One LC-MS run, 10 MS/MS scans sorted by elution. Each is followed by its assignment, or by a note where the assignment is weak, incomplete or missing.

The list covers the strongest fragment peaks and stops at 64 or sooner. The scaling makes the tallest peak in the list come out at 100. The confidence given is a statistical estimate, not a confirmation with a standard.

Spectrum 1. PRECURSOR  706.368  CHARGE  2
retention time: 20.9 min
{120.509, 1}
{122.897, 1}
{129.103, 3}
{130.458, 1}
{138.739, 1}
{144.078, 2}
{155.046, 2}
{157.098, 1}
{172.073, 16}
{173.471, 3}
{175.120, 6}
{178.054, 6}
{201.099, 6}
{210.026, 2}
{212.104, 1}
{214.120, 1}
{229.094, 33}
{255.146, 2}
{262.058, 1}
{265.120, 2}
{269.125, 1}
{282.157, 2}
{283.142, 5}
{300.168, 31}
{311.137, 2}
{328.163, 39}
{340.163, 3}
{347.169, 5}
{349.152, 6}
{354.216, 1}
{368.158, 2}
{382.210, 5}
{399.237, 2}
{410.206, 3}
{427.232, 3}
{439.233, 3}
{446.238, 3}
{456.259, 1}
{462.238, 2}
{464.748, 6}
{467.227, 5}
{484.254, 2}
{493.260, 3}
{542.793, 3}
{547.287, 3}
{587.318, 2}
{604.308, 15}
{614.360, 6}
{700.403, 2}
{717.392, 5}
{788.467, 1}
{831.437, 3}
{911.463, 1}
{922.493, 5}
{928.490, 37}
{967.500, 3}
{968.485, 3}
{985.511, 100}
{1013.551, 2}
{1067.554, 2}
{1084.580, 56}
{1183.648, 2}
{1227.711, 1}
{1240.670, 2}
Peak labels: [(175.120, "y1"), (347.169, "y3"), (446.238, "y4"), (547.287, "y5"), (604.308, "y6"), (717.392, "y7"), (831.437, "y8"), (928.490, "y9"), (464.748, "y9^2"), (985.511, "y10"), (493.260, "y10^2"), (1084.580, "y11"), (542.793, "y11^2"), (1183.648, "y12"), (1240.670, "y13"), (172.073, "b2"), (229.094, "b3"), (328.163, "b4"), (427.232, "b5"), (484.254, "b6"), (911.463, "y9-NH3"), (967.500, "y10-H2O"), (968.485, "y10-NH3"), (1067.554, "y11-NH3"), (144.078, "a2"), (201.099, "a3"), (300.168, "a4"), (399.237, "a5"), (456.259, "a6"), (129.103, "internal-GV-CO"), (157.098, "internal-GV"), (212.104, "internal-PN"), (214.120, "internal-GGV"), (269.125, "internal-GPN"), (382.210, "internal-GPNL")]
Rank 1: [+57.0215]-GGGVVGPNLGTVGDR, probability 45%

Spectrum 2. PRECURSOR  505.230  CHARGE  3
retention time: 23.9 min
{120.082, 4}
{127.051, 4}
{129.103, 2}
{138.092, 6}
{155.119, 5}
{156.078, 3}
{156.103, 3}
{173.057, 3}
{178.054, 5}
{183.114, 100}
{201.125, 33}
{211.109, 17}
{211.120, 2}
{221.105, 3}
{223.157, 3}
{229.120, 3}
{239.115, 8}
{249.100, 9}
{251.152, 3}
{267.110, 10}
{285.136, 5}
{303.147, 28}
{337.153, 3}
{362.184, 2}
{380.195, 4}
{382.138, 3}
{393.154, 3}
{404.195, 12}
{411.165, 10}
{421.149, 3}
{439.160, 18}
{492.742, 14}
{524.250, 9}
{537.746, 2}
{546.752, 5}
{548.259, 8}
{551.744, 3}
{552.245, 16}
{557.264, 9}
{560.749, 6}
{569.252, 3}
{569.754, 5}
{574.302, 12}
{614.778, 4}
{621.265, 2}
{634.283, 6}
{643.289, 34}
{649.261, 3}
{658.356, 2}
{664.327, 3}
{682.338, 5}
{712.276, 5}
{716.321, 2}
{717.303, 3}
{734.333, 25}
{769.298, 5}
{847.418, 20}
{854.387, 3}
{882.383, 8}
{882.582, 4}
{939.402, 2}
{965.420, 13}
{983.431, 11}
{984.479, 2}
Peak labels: [(303.147, "y2"), (404.195, "y3"), (574.302, "y5"), (734.333, "y6"), (847.418, "y7"), (984.479, "y8"), (492.742, "y8^2"), (557.264, "y9^2"), (614.778, "y10^2"), (643.289, "y11^2"), (229.120, "b2"), (285.136, "y2-H2O"), (716.321, "y6-H2O"), (548.259, "y9-H2O^2"), (634.283, "y11-H2O^2"), (211.109, "b2-H2O"), (649.261, "b6-H2O"), (201.125, "a2"), (173.057, "internal-GD"), (211.120, "internal-TH-CO"), (221.105, "internal-TH-H2O"), (223.157, "internal-HI-CO"), (239.115, "internal-TH"), (249.100, "internal-EH-H2O"), (251.152, "internal-HI"), (267.110, "internal-EH"), (362.184, "internal-EHI-H2O"), (380.195, "internal-EHI"), (382.138, "internal-DEH"), (439.160, "internal-GDEH"), (120.082, "imm(F)")]
Rank 1: EVGDEHIC[+57.0215]GLTHF, probability 99%
Calculated mass: 1512.6667 Da; Share of listed intensity explained: 54%; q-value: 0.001; Cleavage: one end was not made by the enzyme

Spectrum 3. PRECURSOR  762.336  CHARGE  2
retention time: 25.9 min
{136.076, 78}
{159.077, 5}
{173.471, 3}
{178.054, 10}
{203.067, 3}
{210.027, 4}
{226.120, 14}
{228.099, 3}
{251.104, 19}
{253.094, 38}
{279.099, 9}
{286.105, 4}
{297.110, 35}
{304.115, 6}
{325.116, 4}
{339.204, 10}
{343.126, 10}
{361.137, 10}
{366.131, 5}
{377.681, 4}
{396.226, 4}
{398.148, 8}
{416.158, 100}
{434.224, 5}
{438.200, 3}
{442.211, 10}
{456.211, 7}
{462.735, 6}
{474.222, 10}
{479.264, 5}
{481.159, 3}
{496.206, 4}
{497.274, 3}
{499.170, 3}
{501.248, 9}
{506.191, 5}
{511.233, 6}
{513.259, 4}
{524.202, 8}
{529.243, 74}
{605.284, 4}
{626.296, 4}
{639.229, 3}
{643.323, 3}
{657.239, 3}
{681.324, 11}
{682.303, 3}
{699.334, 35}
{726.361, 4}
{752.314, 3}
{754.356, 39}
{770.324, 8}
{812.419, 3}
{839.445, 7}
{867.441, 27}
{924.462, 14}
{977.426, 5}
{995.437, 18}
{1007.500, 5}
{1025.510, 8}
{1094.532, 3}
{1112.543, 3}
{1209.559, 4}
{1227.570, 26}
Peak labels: [(297.110, "y2"), (499.170, "y4"), (657.239, "y6"), (770.324, "y7"), (995.437, "y9"), (253.094, "b2"), (416.158, "b3"), (529.243, "b4"), (626.296, "b5"), (754.356, "b6"), (377.681, "b6^2"), (867.441, "b7"), (434.224, "b7^2"), (924.462, "b8"), (462.735, "b8^2"), (1025.510, "b9"), (513.259, "b9^2"), (1112.543, "b10"), (1227.570, "b11"), (279.099, "y2-H2O"), (481.159, "y4-H2O"), (639.229, "y6-H2O"), (752.314, "y7-H2O"), (977.426, "y9-H2O"), (398.148, "b3-H2O"), (511.233, "b4-H2O"), (1007.500, "b9-H2O"), (1094.532, "b10-H2O"), (1209.559, "b11-H2O"), (605.284, "b11-H2O^2"), (501.248, "a4"), (726.361, "a6"), (839.445, "a7"), (159.077, "internal-GT"), (203.067, "internal-SD"), (226.120, "internal-PQ"), (286.105, "internal-TSD-H2O"), (304.115, "internal-TSD"), (339.204, "internal-LPQ"), (361.137, "internal-GTSD"), (366.131, "internal-SDY"), (396.226, "internal-PQLG"), (497.274, "internal-PQLGT"), (136.076, "imm(Y)")]
Rank 1: DHYLPQLGTSDYD, probability 99%
Calculated mass: 1522.6576 Da; Share of listed intensity explained: 80%; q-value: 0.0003; Taxon: Kuenenia stuttgartiensis; Cleavage: one end was not made by the enzyme

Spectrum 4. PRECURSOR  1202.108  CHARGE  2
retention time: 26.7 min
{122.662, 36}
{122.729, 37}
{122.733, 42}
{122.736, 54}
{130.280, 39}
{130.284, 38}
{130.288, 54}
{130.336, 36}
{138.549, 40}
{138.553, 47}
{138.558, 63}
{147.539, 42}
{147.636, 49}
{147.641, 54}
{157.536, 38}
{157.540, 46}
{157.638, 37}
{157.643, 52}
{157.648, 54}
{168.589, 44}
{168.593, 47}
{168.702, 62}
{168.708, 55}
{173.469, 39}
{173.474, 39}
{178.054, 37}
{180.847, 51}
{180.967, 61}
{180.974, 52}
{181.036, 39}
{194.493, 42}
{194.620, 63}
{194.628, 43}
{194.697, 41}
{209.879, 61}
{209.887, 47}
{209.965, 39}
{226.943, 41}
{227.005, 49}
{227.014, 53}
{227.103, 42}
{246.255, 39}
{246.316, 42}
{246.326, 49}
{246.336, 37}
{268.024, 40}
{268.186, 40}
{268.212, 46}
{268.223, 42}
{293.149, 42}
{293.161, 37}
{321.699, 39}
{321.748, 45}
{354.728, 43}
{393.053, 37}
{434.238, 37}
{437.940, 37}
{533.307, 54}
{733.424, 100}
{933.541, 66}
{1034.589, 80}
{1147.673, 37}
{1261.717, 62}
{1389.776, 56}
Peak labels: [(434.238, "y4"), (533.307, "y5"), (733.424, "y7"), (933.541, "y9"), (1034.589, "y10"), (1147.673, "y11"), (1261.717, "y12"), (1389.776, "y13")]
Rank 1: SPSASNENNLQNLTTVSIVTSAR, probability 90%
Calculated mass: 2402.2037 Da; Share of listed intensity explained: 16%; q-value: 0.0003; Taxon: Kuenenia stuttgartiensis; Cleavage: one end was not made by the enzyme

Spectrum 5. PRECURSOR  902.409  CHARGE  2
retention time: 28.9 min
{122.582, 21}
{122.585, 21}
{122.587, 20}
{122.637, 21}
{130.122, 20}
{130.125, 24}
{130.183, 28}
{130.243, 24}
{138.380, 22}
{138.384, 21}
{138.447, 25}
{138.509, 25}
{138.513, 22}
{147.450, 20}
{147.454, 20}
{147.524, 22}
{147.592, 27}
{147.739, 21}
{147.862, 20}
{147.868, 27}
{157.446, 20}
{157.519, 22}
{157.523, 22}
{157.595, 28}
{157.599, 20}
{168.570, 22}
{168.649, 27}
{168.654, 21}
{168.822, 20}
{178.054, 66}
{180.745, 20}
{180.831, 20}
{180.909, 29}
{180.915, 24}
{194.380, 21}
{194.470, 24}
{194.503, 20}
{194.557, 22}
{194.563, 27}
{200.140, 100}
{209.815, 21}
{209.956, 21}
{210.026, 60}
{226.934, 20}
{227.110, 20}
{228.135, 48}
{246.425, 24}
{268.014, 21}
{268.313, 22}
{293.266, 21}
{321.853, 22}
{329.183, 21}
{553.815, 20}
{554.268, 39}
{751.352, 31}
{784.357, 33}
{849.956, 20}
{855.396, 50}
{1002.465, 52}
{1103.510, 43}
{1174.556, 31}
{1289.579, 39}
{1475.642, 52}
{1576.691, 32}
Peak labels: [(554.268, "y4"), (784.357, "y6"), (855.396, "y7"), (1002.465, "y8"), (1103.510, "y9"), (1174.556, "y10"), (1289.579, "y11"), (1475.642, "y13"), (1576.691, "y14"), (228.135, "b2"), (329.183, "b3"), (200.140, "a2")]
Rank 1: NLTGEDATFATEFMEK, probability 99%
Calculated mass: 1802.8033 Da; Share of listed intensity explained: 30%; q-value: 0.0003; Cleavage: one end was not made by the enzyme

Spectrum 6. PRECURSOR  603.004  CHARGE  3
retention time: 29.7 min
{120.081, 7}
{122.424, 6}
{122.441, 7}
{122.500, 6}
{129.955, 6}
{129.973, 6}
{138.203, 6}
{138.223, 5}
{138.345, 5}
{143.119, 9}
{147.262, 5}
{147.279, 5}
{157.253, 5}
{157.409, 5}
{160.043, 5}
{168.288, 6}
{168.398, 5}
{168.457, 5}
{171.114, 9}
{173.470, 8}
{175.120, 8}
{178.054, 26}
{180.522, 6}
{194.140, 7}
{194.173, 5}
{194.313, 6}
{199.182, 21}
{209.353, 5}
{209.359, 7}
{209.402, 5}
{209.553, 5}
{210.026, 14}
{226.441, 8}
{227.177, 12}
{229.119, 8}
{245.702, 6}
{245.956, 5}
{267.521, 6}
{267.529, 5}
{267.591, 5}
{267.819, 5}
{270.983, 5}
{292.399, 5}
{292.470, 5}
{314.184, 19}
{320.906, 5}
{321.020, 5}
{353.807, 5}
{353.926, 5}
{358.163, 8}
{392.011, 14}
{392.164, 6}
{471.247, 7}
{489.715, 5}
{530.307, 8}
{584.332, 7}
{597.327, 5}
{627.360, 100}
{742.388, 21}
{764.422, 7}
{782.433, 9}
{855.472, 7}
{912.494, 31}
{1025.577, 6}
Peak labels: [(175.120, "y1"), (530.307, "y4"), (627.360, "y5"), (314.184, "y5^2"), (742.388, "y6"), (855.472, "y7"), (912.494, "y8"), (1025.577, "y9"), (227.177, "b2"), (584.332, "b5"), (782.433, "b7"), (764.422, "b7-H2O"), (199.182, "a2"), (597.327, "parent-NH3^3"), (143.119, "internal-IG-CO"), (171.114, "internal-IG"), (229.119, "internal-LD"), (358.163, "internal-LDE"), (471.247, "internal-ILDE")]
Rank 1: LILDEPTIGLDPNQIR, probability 99%
Calculated mass: 1805.9887 Da; Share of listed intensity explained: 51%; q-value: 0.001; Taxon: Kuenenia stuttgartiensis; Cleavage: one end was not made by the enzyme

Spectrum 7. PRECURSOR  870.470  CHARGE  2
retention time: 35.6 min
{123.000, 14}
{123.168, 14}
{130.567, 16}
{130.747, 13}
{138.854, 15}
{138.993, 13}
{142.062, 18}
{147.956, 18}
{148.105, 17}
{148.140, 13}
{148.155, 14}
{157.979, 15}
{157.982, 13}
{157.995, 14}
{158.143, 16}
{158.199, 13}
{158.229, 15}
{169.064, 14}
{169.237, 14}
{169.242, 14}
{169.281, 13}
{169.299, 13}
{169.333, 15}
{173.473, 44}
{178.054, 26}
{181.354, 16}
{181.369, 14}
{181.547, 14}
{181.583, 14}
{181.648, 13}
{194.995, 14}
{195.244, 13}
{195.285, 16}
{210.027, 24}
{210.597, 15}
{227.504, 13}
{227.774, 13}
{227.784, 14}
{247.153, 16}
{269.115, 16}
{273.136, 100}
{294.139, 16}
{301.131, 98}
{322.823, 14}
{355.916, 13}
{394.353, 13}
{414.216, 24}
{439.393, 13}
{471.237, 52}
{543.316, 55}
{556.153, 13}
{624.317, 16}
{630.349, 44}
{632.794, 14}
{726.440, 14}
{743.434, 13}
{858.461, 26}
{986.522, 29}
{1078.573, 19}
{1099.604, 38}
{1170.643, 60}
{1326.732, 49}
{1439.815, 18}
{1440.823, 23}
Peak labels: [(543.316, "y5"), (630.349, "y6"), (743.434, "y7"), (858.461, "y8"), (986.522, "y9"), (1099.604, "y10"), (1170.643, "y11"), (1326.732, "y13"), (1439.815, "y14"), (301.131, "b2"), (414.216, "b3"), (471.237, "b4"), (273.136, "a2"), (1440.823, "y14 M+1")]
Rank 1: [+57.0215]-GWLGVAIQDISPDLAK, probability 60%

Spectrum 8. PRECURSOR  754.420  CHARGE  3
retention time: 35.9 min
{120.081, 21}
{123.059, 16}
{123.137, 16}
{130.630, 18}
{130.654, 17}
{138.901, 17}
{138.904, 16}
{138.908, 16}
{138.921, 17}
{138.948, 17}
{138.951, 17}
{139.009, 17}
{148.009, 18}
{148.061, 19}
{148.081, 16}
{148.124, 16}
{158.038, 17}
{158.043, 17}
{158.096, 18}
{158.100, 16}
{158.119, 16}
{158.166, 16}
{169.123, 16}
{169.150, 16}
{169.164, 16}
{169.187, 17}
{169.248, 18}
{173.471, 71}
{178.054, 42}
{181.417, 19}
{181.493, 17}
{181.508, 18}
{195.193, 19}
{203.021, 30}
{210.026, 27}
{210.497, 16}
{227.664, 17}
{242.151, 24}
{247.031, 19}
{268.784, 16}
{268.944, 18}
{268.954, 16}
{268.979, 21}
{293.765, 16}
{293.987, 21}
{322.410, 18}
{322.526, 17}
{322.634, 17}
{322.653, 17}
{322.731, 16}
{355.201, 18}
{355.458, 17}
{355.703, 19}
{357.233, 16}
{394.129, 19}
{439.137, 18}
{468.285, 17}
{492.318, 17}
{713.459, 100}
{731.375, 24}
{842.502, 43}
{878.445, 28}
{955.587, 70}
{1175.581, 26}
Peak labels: [(713.459, "y7"), (357.233, "y7^2"), (842.502, "y8"), (955.587, "y9"), (242.151, "b2"), (731.375, "b6"), (878.445, "b7"), (1175.581, "b10-H2O"), (355.201, "internal-PSAV"), (468.285, "internal-PSAVI"), (120.081, "imm(F)")]
Rank 1: IQTPQYFVESILEPSAVIVK, probability 90%
Calculated mass: 2260.2355 Da; Share of listed intensity explained: 28%; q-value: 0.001; Taxon: Kuenenia stuttgartiensis; Cleavage: one end was not made by the enzyme

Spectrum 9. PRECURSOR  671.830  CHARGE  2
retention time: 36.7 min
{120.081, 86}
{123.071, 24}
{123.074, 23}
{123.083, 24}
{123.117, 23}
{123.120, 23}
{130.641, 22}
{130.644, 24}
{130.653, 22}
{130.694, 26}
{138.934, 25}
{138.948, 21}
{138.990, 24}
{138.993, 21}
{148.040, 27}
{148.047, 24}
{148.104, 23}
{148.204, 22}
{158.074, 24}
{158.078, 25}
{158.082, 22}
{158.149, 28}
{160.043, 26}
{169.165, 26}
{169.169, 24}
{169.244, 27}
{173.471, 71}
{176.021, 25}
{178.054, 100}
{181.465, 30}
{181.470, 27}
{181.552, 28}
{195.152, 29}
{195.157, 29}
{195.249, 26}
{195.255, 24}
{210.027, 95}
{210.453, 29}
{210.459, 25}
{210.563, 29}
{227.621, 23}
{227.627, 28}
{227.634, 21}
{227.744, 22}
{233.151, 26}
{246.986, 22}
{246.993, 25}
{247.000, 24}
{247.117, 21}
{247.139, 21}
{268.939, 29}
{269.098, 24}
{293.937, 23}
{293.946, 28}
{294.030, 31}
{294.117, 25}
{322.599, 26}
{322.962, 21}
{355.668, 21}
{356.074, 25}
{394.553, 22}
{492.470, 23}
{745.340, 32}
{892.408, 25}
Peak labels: [(233.151, "y2"), (745.340, "b7"), (892.408, "b8"), (120.081, "imm(F)")]
Rank 1: TSVDINDFFAIT, probability 50%

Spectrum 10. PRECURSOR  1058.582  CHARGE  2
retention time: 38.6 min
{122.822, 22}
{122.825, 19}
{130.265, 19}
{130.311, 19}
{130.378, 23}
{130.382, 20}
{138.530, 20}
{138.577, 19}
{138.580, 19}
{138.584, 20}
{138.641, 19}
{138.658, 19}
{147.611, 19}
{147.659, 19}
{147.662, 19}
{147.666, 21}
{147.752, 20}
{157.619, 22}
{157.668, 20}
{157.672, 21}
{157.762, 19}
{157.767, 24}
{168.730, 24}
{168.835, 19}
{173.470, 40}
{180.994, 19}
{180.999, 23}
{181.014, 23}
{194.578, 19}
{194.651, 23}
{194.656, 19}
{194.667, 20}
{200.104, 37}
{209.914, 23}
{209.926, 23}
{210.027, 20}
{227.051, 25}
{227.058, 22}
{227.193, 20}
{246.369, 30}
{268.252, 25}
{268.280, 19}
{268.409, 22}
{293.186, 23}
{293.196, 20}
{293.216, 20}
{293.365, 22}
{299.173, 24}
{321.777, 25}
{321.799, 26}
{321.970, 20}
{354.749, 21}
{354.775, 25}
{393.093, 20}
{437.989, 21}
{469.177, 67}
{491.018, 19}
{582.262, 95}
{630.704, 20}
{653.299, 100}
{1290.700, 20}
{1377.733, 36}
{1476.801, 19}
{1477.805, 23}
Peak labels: [(1290.700, "y12"), (1377.733, "y13"), (1476.801, "y14"), (200.104, "b2"), (299.173, "b3"), (1477.805, "y14 M+1")]
Rank 1: AQVLDIVSGMTLLEASELVK, probability 70%

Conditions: Organism: Candidatus Kuenenia stuttgartensis. enzyme=trypsin. Measured on Orbitrap Fusion (HCD).